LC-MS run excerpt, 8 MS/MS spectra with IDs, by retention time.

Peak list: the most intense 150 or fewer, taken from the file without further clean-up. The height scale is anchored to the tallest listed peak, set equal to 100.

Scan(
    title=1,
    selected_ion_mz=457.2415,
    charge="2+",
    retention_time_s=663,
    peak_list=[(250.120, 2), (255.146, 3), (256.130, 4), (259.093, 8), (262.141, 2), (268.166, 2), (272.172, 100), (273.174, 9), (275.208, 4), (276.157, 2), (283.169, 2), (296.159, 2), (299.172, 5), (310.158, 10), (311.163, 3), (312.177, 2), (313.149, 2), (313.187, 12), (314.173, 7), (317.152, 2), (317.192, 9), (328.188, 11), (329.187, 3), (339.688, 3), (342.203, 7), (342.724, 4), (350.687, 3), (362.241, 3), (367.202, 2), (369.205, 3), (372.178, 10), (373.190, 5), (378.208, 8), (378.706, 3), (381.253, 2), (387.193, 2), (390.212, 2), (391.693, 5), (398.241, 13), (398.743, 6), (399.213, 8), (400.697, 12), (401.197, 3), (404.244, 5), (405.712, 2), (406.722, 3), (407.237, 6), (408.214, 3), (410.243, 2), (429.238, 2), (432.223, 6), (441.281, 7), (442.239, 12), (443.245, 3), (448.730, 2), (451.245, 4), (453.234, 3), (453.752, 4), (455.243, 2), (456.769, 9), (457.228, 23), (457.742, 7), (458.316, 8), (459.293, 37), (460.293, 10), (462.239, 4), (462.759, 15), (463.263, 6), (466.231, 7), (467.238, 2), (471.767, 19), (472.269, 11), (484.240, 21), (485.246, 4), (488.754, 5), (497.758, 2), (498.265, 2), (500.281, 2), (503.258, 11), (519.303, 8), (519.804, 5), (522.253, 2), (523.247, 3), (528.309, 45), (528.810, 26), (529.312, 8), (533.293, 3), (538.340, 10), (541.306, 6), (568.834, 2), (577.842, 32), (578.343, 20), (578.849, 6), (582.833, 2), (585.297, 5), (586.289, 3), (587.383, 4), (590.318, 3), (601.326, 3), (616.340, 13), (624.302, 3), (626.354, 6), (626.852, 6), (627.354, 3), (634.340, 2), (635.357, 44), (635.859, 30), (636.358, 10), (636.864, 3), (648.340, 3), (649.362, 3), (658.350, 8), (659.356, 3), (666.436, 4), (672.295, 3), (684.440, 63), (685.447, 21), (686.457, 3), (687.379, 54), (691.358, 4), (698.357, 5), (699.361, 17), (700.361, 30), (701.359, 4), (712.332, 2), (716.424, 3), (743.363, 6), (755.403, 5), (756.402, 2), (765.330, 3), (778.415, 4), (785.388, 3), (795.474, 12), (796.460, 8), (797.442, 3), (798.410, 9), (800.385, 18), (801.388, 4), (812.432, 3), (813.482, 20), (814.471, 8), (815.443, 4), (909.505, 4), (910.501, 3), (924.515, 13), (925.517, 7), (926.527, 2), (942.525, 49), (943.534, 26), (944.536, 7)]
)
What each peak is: 272.17 is y2 +PR; 387.19 is y3 +D; 500.28 is y4 +L; 601.33 is y5 +T; 658.35 is y6 +G; 755.40 is y7 +P; 378.21 is y7 2+; 812.43 is y8 +G; 406.72 is y8 2+; 256.13 is b3 +TGP; 313.15 is b4 +G; 255.15 is y2-NH3; 369.21 is y7-H2O 2+; 624.30 is b7-H2O; 448.73 is precursor-NH3 2+; 273.17 is y2 M+1; 378.71 is y7 2+ M+1; 659.36 is y6 M+1; 756.40 is y7 M+1
Sequence: TGPGTLDPR
Estimated probability: 0.90
Probably mixed in: VDVIEEPKPSKK, charge 3, m/z 456.93; its peaks: 275.21 is y2; 314.17 is b3; 362.24 is y3; 459.29 is y4; 684.44 is y6; 813.48 is y7; 942.53 is y8

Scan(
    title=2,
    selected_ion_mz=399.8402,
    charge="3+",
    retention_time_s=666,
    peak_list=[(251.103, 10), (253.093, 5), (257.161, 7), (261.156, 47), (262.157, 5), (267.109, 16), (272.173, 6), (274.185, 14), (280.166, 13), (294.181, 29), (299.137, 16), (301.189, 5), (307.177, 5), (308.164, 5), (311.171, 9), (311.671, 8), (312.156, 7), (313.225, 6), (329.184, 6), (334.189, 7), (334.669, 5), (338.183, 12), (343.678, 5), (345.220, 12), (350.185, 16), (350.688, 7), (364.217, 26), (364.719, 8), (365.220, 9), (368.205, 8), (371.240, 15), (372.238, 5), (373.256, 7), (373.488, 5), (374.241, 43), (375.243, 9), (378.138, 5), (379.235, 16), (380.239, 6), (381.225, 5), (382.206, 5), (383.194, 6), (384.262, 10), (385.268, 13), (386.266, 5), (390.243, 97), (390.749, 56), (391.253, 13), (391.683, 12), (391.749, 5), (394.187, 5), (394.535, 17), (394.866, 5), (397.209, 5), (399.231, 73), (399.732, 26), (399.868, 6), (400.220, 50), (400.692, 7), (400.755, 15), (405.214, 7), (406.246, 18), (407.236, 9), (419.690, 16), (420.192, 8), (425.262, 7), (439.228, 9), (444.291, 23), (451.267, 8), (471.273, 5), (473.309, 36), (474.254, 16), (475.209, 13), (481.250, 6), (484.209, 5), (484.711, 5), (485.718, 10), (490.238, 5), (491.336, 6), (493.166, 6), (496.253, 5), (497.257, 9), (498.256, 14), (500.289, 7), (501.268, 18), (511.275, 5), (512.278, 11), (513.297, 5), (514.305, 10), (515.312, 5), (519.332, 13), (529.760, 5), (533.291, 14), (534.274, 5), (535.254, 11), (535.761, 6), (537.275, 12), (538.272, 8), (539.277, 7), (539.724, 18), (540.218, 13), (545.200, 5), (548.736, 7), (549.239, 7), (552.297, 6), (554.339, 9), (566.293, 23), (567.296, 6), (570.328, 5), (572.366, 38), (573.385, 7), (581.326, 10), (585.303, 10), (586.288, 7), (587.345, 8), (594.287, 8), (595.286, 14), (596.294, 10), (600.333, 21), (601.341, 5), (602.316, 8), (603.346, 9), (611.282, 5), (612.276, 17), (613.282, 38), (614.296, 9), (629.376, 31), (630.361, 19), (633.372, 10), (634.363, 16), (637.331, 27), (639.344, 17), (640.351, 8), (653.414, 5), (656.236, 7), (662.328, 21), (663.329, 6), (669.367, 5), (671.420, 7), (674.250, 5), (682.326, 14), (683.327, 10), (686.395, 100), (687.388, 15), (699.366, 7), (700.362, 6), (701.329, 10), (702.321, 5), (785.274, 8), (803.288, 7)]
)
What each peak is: 294.18 is y2 +FK; 586.29 is y4 +YE; 419.69 is y6 2+ +HD; 484.21 is y7 2+ +E; 548.74 is y8 2+ +E; 405.21 is y3-H2O; 475.21 is y7-H2O 2+; 539.72 is y8-H2O 2+; 540.22 is y8-NH3 2+; 420.19 is y6 2+ M+1; 484.71 is y7 2+ M+1; 549.24 is y8 2+ M+1
Sequence: TEEHDYEFK
Estimated probability: 0.90
Probably mixed in: KALAESGGDFAK, charge 3, m/z 398.54; its peaks: 313.23 is b3; 365.22 is y3; 384.26 is b4; 594.29 is y6; 600.33 is b6

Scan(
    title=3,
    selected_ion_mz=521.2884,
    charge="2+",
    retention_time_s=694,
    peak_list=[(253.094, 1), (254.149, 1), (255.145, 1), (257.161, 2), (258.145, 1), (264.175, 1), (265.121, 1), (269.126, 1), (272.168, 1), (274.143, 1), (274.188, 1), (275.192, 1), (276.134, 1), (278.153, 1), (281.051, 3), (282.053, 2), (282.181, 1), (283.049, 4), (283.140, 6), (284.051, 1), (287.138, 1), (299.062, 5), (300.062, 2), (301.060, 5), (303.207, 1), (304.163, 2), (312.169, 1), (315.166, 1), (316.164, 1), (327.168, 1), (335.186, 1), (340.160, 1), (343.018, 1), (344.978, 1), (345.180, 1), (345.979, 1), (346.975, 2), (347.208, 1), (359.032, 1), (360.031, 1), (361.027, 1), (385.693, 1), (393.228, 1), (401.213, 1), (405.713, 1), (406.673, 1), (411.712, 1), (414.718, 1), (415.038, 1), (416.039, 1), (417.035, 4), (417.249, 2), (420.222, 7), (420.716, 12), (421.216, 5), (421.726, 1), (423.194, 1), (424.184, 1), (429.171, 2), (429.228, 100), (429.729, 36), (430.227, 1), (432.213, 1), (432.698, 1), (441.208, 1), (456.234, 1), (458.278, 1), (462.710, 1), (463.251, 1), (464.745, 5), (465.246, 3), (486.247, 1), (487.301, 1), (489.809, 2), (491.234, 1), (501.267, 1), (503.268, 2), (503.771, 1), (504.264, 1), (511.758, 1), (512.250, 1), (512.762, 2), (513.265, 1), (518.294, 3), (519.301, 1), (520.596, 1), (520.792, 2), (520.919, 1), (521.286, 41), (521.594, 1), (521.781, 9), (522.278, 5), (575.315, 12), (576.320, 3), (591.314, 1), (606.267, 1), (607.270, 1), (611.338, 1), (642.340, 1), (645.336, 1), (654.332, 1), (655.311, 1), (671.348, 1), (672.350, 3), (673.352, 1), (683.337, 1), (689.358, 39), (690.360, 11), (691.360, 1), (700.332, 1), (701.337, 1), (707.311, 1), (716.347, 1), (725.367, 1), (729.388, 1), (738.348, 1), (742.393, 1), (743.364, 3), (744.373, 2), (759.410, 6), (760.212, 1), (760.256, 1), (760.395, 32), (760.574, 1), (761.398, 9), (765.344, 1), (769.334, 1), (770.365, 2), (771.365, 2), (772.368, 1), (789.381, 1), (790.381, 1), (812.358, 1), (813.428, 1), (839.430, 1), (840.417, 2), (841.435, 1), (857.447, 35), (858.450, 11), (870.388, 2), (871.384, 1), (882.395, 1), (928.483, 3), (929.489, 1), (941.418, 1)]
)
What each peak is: 304.16 is y2 +ER; 417.25 is y3 +L; 518.29 is y4 +T; 575.32 is y5 +G; 689.36 is y6 +N; 345.18 is y6 2+; 760.40 is y7 +A; 857.45 is y8 +P; 429.23 is y8 2+; 928.48 is y9 +A; 464.75 is y9 2+; 282.18 is b3 +LAP; 287.14 is y2-NH3; 501.27 is y4-NH3; 671.35 is y6-H2O; 743.36 is y7-NH3; 839.43 is y8-H2O; 840.42 is y8-NH3; 420.22 is y8-H2O 2+; 420.72 is y8-NH3 2+; 456.23 is y9-NH3 2+; 521.29 is precursor 2+; 283.14 is int. PAN; 340.16 is int. PANG; 441.21 is int. PANGT; 421.22 is y8-NH3 2+ M+1; 429.73 is y8 2+ M+1; 430.23 is y8 2+ M+2; 465.25 is y9 2+ M+1; 519.30 is y4 M+1; 576.32 is y5 M+1; 690.36 is y6 M+1; 691.36 is y6 M+2; 744.37 is y7-NH3 M+1; 761.40 is y7 M+1; 858.45 is y8 M+1; 929.49 is y9 M+1
Sequence: LAPANGTLER
Estimated probability: 0.99

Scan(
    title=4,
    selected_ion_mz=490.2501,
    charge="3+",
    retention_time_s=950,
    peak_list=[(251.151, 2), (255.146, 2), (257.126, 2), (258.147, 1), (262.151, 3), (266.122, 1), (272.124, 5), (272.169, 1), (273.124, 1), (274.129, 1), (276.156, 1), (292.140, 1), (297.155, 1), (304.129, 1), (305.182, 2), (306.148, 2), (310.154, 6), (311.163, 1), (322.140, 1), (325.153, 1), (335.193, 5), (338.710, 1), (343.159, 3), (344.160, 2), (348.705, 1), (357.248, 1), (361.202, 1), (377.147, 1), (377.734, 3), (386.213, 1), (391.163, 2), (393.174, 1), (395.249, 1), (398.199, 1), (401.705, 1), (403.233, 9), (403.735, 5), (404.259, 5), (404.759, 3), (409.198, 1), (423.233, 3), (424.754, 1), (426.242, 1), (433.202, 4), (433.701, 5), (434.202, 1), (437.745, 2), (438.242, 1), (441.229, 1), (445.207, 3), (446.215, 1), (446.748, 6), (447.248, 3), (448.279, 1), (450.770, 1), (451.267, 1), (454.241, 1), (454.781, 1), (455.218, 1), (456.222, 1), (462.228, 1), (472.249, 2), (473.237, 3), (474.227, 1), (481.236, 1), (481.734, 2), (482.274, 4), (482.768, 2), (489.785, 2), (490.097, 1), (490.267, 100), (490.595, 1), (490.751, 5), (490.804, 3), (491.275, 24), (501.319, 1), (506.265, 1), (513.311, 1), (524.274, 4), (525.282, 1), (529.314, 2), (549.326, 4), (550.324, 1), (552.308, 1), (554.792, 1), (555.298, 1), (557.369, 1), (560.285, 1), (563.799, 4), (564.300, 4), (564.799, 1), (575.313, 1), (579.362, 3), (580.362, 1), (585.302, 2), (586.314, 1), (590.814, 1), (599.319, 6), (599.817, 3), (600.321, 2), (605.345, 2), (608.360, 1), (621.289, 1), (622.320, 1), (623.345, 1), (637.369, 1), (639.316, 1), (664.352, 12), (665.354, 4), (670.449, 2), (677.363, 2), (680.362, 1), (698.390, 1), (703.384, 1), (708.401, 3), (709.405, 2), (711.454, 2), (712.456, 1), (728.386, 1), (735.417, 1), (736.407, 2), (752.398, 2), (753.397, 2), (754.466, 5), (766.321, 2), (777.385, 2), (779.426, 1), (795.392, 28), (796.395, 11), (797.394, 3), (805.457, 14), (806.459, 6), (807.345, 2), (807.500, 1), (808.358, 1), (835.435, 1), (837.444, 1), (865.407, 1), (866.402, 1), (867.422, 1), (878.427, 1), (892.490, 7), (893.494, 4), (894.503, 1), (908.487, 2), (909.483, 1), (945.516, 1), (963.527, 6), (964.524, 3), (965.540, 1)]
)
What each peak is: 579.36 is y4; 708.40 is y5 +E; 805.46 is y6 +P; 403.23 is y6 2+; 892.49 is y7 +S; 446.75 is y7 2+; 963.53 is y8 +A; 563.80 is y9 2+ +Y; 599.32 is y10 2+ +A; 272.12 is b3 +GDV; 343.16 is b4 +A; 437.75 is y7-H2O 2+; 945.52 is y8-H2O; 554.79 is y9-H2O 2+; 325.15 is b4-H2O; 304.13 is int. YAS-H2O; 306.15 is int. AYA; 322.14 is int. YAS; 403.74 is y6 2+ M+1; 438.24 is y7-H2O 2+ M+1; 447.25 is y7 2+ M+1; 555.30 is y9-H2O 2+ M+1; 564.30 is y9 2+ M+1; 564.80 is y9 2+ M+2; 580.36 is y4 M+1; 599.82 is y10 2+ M+1; 600.32 is y10 2+ M+2; 709.41 is y5 M+1; 806.46 is y6 M+1; 893.49 is y7 M+1; 894.50 is y7 M+2; 964.52 is y8 M+1
Sequence: GDVAYASPEYLRK
Estimated probability: 0.99

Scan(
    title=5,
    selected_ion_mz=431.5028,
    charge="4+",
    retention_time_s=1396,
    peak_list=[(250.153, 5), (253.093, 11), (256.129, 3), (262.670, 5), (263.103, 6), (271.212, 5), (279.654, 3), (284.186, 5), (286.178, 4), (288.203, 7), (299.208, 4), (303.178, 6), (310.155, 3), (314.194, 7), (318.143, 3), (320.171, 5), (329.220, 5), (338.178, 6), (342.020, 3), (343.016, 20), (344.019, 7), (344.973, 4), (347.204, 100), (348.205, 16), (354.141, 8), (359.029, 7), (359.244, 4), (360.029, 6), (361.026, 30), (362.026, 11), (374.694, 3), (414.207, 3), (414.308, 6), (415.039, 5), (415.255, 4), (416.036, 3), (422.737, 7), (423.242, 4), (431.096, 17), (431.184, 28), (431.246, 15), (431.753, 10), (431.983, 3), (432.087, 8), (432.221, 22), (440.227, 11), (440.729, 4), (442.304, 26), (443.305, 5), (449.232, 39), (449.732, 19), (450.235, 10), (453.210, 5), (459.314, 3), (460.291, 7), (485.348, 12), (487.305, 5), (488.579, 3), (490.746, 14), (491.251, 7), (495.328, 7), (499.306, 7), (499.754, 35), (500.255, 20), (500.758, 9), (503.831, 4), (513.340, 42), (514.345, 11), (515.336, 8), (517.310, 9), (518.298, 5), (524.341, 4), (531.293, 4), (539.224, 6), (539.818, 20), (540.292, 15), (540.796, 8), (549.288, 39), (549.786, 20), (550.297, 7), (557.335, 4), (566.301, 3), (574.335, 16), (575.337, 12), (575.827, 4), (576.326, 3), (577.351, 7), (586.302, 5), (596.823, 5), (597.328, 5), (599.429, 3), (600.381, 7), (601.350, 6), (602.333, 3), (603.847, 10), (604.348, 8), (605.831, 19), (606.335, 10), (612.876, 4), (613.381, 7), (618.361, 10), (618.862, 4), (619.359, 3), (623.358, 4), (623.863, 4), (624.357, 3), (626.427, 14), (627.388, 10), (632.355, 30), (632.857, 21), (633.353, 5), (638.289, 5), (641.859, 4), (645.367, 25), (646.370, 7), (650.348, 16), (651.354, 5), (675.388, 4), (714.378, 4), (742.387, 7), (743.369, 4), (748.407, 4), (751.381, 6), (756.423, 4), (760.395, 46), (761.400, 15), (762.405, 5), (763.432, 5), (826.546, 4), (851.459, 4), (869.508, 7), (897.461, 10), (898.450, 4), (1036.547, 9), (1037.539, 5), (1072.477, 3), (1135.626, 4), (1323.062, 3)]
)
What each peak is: 347.20 is y3 +TAR; 460.29 is y4 +L; 517.31 is y5 +G; 574.34 is y6 +G; 645.37 is y7 +A; 760.40 is y8 +D; 897.46 is y9 +H; 449.23 is y9 2+; 499.75 is y10 2+ +T; 549.29 is y11 2+ +V; 605.83 is y12 2+ +L; 748.41 is y15 2+ +TLA; 329.22 is b3 +KVT; 442.30 is b4 +L; 513.34 is b5 +A; 626.43 is b6 +L; 826.55 is b8 +VT; 539.82 is b10 2+ +HD; 603.85 is b12 2+ +AG; 632.36 is b13 2+ +G; 499.31 is y5-H2O; 250.15 is y5-H2O 2+; 742.39 is y8-H2O; 743.37 is y8-NH3; 440.23 is y9-H2O 2+; 490.75 is y10-H2O 2+; 540.29 is y11-H2O 2+; 596.82 is y12-H2O 2+; 495.33 is b5-H2O; 623.36 is b13-H2O 2+; 414.31 is a4; 485.35 is a5; 253.09 is int. HD; 286.18 is int. TLA; 354.14 is int. THD; 453.21 is int. VTHD; 348.21 is y3 M+1; 440.73 is y9-H2O 2+ M+1; 443.31 is b4 M+1; 449.73 is y9 2+ M+1; 450.24 is y9 2+ M+2; 491.25 is y10-H2O 2+ M+1; 500.26 is y10 2+ M+1; 500.76 is y10 2+ M+2; 514.35 is b5 M+1; 540.80 is y11-H2O 2+ M+1; 549.79 is y11 2+ M+1; 575.34 is y6 M+1; 597.33 is y12-H2O 2+ M+1; 604.35 is b12 2+ M+1; 606.34 is y12 2+ M+1; 623.86 is b13-H2O 2+ M+1; 632.86 is b13 2+ M+1; 633.35 is b13 2+ M+2; 646.37 is y7 M+1; 761.40 is y8 M+1; 762.41 is y8 M+2
Sequence: KVTLALVTHDAGGLTAR
Estimated probability: 0.99

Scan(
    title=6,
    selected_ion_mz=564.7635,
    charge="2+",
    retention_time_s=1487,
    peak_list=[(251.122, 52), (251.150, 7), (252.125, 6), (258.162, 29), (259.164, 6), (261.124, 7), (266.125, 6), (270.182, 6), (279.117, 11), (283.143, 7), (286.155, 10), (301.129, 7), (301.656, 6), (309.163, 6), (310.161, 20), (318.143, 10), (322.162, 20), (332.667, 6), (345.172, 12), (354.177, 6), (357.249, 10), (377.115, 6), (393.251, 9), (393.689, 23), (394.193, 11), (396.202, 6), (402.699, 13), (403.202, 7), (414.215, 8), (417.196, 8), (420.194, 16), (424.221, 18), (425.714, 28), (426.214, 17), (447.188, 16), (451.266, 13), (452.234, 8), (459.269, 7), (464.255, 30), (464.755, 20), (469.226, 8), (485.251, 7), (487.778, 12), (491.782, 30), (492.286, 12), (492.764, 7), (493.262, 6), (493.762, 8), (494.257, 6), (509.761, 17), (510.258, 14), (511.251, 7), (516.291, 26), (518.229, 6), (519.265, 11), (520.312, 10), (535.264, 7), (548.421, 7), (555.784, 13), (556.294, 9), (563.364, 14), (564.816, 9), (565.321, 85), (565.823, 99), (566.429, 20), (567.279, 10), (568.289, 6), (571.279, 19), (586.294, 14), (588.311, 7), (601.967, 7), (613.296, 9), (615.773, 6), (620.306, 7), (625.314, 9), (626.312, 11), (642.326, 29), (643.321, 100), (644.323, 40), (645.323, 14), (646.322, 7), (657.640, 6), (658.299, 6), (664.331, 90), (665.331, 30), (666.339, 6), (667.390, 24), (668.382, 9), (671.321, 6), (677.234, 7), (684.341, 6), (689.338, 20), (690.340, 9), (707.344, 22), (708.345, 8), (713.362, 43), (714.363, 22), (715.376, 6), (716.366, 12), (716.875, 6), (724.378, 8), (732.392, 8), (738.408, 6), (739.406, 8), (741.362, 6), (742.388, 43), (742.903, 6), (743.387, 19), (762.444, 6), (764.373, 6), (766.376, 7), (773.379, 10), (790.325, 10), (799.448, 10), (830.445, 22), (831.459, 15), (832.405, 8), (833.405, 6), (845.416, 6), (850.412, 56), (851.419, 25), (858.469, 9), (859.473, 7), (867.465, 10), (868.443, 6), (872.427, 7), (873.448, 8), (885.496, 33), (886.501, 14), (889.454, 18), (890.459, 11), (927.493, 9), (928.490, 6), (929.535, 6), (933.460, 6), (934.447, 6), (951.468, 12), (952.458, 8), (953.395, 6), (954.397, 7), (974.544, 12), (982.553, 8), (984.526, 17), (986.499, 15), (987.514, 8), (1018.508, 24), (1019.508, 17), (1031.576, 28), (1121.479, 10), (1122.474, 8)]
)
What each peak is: 567.28 is y5; 664.33 is y6 +P; 332.67 is y6 2+; 850.41 is y7 +W; 425.71 is y7 2+; 279.12 is b2 +FM; 832.41 is y7-H2O; 417.20 is y7-NH3 2+; 447.19 is b3-H2O; 251.12 is a2; 252.13 is a2 M+1; 426.21 is y7 2+ M+1; 665.33 is y6 M+1; 666.34 is y6 M+2; 833.41 is y7-H2O M+1; 851.42 is y7 M+1
Sequence: FMWPGYEAK
Estimated probability: 0.85
Probably mixed in: VWTNC(+57.02)YHIYPAHAAFGGYK, charge 4, m/z 564.52; its peaks: 286.16 is b2; 424.22 is y4; 642.33 is y6; 713.36 is y7; 1018.51 is y10

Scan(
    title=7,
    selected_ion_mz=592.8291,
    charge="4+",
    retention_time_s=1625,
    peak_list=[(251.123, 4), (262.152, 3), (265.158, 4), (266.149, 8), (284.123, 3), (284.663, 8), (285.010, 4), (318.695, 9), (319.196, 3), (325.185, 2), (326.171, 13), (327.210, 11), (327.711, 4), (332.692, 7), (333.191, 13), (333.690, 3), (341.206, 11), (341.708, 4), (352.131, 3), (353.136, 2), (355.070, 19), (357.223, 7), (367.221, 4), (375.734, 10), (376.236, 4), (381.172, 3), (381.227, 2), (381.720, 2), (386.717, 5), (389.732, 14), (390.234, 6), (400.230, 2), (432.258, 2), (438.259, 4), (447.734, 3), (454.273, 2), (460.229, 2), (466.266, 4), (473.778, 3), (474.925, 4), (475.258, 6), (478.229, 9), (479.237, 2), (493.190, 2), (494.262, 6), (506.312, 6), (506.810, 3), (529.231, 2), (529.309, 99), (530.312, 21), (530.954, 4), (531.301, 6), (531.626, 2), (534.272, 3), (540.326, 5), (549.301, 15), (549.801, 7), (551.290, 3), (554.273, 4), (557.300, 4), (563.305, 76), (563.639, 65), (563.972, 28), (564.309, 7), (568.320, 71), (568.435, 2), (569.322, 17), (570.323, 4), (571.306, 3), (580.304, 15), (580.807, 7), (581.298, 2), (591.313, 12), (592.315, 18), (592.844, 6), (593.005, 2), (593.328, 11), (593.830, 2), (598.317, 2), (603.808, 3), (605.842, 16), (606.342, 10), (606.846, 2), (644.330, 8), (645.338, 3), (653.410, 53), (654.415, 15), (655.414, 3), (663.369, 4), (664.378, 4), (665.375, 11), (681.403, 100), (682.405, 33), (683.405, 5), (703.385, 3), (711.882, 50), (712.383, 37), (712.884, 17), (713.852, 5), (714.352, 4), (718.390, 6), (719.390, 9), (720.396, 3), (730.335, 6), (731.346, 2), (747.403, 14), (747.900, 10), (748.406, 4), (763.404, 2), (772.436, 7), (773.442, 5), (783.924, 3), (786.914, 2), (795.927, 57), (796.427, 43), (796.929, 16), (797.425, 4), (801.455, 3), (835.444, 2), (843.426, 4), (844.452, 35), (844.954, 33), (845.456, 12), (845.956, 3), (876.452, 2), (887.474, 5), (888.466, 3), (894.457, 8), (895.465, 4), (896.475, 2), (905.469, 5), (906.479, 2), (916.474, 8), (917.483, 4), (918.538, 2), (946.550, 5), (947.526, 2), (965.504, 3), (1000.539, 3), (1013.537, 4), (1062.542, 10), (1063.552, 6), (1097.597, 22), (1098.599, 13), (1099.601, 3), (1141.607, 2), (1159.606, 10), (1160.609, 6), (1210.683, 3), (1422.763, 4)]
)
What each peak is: 432.26 is y4; 529.31 is y5 +P; 265.16 is y5 2+; 644.33 is y6 +D; 772.44 is y7 +K; 386.72 is y7 2+; 1000.54 is y9 +LD; 1097.60 is y10 +P; 549.30 is y10 2+; 1210.68 is y11 +L; 605.84 is y11 2+; 1422.76 is y13 +PD; 711.88 is y13 2+; 474.93 is y13 3+; 747.40 is y14 2+ +A; 795.93 is y15 2+ +P; 530.95 is y15 3+; 844.45 is y16 2+ +P; 563.31 is y16 3+; 357.22 is b3 +SRL; 454.27 is b4 +P; 568.32 is b5 +N; 284.66 is b5 2+; 681.40 is b6 +L; 341.21 is b6 2+; 389.73 is b7 2+ +P; 438.26 is b8 2+ +P; 946.55 is b9 +A; 473.78 is b9 2+; 786.91 is y15-H2O 2+; 835.44 is y16-H2O 2+; 551.29 is b5-NH3; 664.38 is b6-NH3; 332.69 is b6-NH3 2+; 1141.61 is b11-NH3; 571.31 is b11-NH3 2+; 540.33 is a5; 653.41 is a6; 266.15 is int. PPA; 284.12 is int. APD; 325.19 is int. LPN; 326.17 is int. PDL; 478.23 is int. PPAPD; 494.26 is int. PAPDL; 591.31 is int. PPAPDL; 341.71 is b6 2+ M+1; 390.23 is b7 2+ M+1; 475.26 is y13 3+ M+1; 530.31 is y5 M+1; 549.80 is y10 2+ M+1; 563.64 is y16 3+ M+1; 563.97 is y16 3+ M+2; 564.31 is y16 3+ M+3; 569.32 is b5 M+1; 570.32 is b5 M+2; 606.34 is y11 2+ M+1; 606.85 is y11 2+ M+2; 645.34 is y6 M+1; 654.42 is a6 M+1; 655.41 is a6 M+2; 682.41 is b6 M+1; 683.41 is b6 M+2; 712.38 is y13 2+ M+1; 712.88 is y13 2+ M+2; 747.90 is y14 2+ M+1; 748.41 is y14 2+ M+2; 773.44 is y7 M+1; 796.43 is y15 2+ M+1; 796.93 is y15 2+ M+2; 797.43 is y15 2+ M+3; 844.95 is y16 2+ M+1; 845.46 is y16 2+ M+2; 845.96 is y16 2+ M+3; 1098.60 is y10 M+1; 1099.60 is y10 M+2
Sequence: SRLPNLPPAPDLPLDKDPGSLR
Estimated probability: 0.99

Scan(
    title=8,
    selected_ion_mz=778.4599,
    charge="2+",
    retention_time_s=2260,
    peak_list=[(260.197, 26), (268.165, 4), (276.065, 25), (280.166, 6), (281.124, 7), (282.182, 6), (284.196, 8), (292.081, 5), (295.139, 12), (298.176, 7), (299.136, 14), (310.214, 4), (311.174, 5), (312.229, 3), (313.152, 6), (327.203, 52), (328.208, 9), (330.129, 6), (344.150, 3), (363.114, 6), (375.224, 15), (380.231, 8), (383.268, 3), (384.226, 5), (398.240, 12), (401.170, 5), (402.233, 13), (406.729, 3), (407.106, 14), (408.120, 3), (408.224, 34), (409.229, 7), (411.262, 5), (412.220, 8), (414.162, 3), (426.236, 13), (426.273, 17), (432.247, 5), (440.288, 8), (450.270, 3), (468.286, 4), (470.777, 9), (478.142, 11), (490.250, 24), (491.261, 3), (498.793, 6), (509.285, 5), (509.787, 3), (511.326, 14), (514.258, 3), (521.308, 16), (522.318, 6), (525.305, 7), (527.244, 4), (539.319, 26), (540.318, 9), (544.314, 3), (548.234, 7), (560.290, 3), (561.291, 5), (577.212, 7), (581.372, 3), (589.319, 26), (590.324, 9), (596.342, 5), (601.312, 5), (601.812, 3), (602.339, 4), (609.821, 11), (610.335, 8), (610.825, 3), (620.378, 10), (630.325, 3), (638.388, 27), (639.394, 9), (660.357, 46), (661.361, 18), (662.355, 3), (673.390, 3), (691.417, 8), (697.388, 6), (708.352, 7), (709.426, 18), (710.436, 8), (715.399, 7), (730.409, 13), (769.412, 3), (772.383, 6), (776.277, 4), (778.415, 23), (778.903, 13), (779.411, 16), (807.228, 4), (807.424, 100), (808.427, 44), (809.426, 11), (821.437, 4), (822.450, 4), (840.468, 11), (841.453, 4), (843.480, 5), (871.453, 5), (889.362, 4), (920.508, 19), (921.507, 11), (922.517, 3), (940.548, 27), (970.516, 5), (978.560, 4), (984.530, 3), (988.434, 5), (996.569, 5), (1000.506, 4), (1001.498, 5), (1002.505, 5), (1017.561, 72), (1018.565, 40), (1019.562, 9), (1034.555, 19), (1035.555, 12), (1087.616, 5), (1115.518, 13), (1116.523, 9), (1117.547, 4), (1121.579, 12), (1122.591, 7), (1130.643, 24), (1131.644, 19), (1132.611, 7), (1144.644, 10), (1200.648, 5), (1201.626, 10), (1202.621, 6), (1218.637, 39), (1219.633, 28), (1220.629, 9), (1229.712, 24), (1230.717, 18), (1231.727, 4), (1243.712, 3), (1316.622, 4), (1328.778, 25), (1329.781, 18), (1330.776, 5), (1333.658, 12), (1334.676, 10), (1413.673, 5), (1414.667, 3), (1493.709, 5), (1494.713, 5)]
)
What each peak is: 375.22 is y3 +EVK; 432.25 is y4 +G; 561.29 is y5 +E; 708.35 is y6 +F; 821.44 is y7 +L; 920.51 is y8 +V; 1017.56 is y9 +P; 509.29 is y9 2+; 1130.64 is y10 +L; 1229.71 is y11 +V; 1328.78 is y12 +V; 327.20 is b3 +NIV; 426.27 is b4 +V; 310.21 is int. VLP; 312.23 is int. IVV; 328.21 is b3 M+1; 509.79 is y9 2+ M+1; 921.51 is y8 M+1; 922.52 is y8 M+2; 1018.57 is y9 M+1; 1019.56 is y9 M+2; 1131.64 is y10 M+1; 1230.72 is y11 M+1; 1231.73 is y11 M+2; 1329.78 is y12 M+1; 1330.78 is y12 M+2
Sequence: NIVVLPVLFEGEVK
Estimated probability: 0.99
Probably mixed in: AGPSLIVAMC(+57.02)DPSNIFAVDDLK, charge 3, m/z 778.39; its peaks: 260.20 is y2; 313.15 is b4; 426.24 is b5; 490.25 is y4; 539.32 is b6; 589.32 is y5; 638.39 is b7; 660.36 is y6; 709.43 is b8; 807.42 is y7; 840.47 is b9; 1034.56 is y9; 1115.52 is b11; 1121.58 is y10; 1218.64 is y11; 1333.66 is y12

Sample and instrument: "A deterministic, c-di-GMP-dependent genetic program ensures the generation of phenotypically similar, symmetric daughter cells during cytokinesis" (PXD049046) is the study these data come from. Origin (species): Myxococcus xanthus. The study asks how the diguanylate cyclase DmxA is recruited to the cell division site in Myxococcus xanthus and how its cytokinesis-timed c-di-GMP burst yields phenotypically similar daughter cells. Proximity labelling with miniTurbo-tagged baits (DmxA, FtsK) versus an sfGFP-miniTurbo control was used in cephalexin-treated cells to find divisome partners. Sample details: material: cells; treatment: biotin 100 µM and cephalexin 35 µg/ml; time: 4 h; medium: 1% CTT liquid medium; extract: streptavidin enrichment of biotinylated proteins, on-bead tryptic digest. The protein sample was treated with trypsin for digestion. Mass spectrometer Orbitrap Exploris 480, fragmentation HCD.